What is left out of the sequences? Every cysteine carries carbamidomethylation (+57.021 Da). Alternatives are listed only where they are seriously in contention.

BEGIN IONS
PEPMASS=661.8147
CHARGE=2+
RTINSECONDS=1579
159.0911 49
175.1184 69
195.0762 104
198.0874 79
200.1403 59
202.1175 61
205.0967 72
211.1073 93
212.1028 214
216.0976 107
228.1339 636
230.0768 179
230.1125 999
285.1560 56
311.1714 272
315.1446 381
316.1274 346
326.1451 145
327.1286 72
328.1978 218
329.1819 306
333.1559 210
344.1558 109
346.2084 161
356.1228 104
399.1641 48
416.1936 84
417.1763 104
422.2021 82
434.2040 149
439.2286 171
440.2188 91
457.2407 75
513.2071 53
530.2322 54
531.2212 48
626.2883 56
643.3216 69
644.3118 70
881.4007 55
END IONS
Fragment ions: 881.4007 is y7+, 230.0768 is b2+
Peptide call: DNVINYNDIDK
Certainty: tentative
Measured neutral mass: 1321.615 Da

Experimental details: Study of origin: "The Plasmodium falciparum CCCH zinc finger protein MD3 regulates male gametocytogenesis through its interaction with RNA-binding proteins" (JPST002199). The study asks how the CCCH zinc finger protein MD3 controls male gametocyte development in Plasmodium falciparum. Proximity labelling (BioID) of MD3 in gametocytes, followed by mass spectrometry of the biotinylated proteins, was used to map its interaction network. The sample: organism: Plasmodium falciparum. Proteolysis: trypsin. Note that fragmentation was by HCD.